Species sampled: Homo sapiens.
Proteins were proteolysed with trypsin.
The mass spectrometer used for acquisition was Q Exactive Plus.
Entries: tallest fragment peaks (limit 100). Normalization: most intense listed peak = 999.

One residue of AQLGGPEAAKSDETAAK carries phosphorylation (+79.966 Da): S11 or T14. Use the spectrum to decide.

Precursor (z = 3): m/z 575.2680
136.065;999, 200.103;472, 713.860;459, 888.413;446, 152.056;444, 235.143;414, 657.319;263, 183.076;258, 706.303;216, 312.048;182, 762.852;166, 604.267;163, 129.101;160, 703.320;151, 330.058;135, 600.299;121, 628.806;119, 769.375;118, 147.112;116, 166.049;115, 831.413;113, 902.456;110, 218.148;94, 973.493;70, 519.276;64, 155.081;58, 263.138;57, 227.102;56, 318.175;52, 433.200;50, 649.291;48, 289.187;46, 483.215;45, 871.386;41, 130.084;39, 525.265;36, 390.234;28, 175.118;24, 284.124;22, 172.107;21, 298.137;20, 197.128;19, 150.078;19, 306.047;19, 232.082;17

It sits on S11: AQLGGPEAAKS(+79.97)DETAAK. Localization to S11 is in line with y4 at 390.234 and y5 at 519.276; localization to T14 is not.

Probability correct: 99%
Fragment matches: b2 (200.103), y15-98^2 (713.860), y14-98^2 (657.319), b2-17 (183.076), y14^2 (706.303), y15^2 (762.852), y1-18 (129.101), y7-98 (703.320), y12-98^2 (600.299), y13-98^2 (628.806), y1 (147.112), y8-98 (831.413), y9-98 (902.456), y2 (218.148), y10-98 (973.493), y5 (519.276), internal-GP (155.081), internal-PE (227.102), y12^2 (649.291), y3 (289.187), y1-17 (130.084), y4 (390.234), internal-GPE (284.124), a2 (172.107), internal-PEA (298.137)